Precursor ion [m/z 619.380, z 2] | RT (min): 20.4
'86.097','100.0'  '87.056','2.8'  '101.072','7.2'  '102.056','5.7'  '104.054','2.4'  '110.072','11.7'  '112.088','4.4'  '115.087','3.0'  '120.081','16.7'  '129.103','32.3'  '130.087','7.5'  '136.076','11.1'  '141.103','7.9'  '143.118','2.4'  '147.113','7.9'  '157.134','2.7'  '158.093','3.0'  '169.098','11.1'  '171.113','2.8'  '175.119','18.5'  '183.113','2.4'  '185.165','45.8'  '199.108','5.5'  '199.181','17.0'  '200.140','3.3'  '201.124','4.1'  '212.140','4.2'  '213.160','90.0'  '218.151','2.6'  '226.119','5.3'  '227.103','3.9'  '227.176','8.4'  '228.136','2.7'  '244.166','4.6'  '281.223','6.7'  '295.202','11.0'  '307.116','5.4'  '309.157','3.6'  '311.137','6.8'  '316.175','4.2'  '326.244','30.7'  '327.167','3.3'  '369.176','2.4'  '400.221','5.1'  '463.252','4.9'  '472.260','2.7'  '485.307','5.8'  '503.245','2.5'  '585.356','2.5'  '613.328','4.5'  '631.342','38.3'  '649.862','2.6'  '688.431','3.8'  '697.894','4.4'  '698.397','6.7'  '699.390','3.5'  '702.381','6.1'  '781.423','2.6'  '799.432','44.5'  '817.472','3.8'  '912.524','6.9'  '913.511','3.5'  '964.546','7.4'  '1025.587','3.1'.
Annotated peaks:
- 86.097: Imm-L/I
- 213.160: b2
- 185.165: a2
- 799.432: y9
- 631.342: y7
- 129.103: y1-H2O
- 326.244: b3
- 199.181: internal-IL-CO
- 169.098: internal-PA
- 227.176: internal-IL
- 147.113: y1
- 141.103: internal-PA-CO
- 130.087: y1-NH3
- 912.524: y10
- 702.381: y8
- 226.119: internal-PAG
- 400.221: y9^2
- 463.252: y5
- 613.328: y7-H2O
- 316.175: y7^2
- 201.124: y2-NH3
- 327.167: internal-PAGT
- 200.140: y2-H2O
- 218.151: y2
- 781.423: y9-H2O
Match: IVILPAPAGTSAK
Probability: 99%
Monoisotopic mass: 1236.7442 Da | Matched intensity: 71% | Cleavages seen: 8 of 12 | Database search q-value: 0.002 | Specificity: one end was not made by the enzyme | Order taken from the database: I1-V2, P7-A8, G9-S11

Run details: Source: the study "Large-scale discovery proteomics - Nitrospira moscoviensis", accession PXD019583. Source species: Nitrospira moscoviensis. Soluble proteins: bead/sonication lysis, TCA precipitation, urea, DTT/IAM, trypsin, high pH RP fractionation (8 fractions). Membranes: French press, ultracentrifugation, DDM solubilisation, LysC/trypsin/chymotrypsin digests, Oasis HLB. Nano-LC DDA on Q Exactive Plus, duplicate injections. Proteolysis: trypsin.